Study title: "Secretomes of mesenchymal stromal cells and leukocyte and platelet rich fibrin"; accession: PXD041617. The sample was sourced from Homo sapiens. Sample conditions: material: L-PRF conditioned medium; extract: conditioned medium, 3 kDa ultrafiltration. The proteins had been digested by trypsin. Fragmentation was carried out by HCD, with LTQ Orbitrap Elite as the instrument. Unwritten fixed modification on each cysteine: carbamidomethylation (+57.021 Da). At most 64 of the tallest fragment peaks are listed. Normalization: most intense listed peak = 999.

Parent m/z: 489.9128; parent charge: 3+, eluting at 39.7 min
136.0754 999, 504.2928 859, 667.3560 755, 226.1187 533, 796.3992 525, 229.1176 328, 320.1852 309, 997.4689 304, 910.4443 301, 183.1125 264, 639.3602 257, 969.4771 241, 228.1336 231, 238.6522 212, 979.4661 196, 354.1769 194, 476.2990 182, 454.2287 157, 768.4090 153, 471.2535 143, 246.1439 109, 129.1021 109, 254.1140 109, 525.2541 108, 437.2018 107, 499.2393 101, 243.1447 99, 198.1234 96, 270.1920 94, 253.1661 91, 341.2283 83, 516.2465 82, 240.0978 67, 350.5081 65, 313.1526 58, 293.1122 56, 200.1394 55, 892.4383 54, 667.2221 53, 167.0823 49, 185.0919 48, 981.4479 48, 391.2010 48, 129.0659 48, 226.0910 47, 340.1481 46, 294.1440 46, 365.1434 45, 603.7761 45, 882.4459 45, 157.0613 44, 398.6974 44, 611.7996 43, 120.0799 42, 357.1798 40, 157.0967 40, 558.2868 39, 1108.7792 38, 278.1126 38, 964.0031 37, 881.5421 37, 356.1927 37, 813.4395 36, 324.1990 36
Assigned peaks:
* 246.1439 = y2+
* 471.2535 = y4+
* 558.2868 = y5+
* 270.1920 = b2+
* 341.2283 = b3+
* 504.2928 = b4+
* 667.3560 = b5+
* 796.3992 = b6+
* 398.6974 = b6++
* 910.4443 = b7+
* 997.4689 = b8+
* 499.2393 = b8++
* 611.7996 = b10++
* 228.1336 = y2-H2O+
* 229.1176 = y2-NH3+
* 356.1927 = y3-H2O+
* 357.1798 = y3-NH3+
* 454.2287 = y4-NH3+
* 253.1661 = b2-NH3+
* 324.1990 = b3-NH3+
* 892.4383 = b7-H2O+
* 979.4661 = b8-H2O+
* 476.2990 = a4+
* 639.3602 = a5+
* 882.4459 = a7+
* 969.4771 = a8+
* 157.0967 = SP-CO internal
* 167.0823 = SP-H2O internal
* 185.0919 = SP internal
* 198.1234 = PQ-CO internal
* 226.1187 = PQ internal
* 293.1122 = YE internal
* 313.1526 = SPQ internal
* 354.1769 = PQQ internal
* 136.0754 = immonium Y
Possible peptides:
1. IRAYYENSPQQV (0.99)
Formula: C65H98N18O21
Precursor mass error: +0.8 ppm
Share of listed intensity explained: 75%
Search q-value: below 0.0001
Neutral mass: 1466.717 Da
Stretches of unproven order: I1-R2, P9-Q10, Q11-V12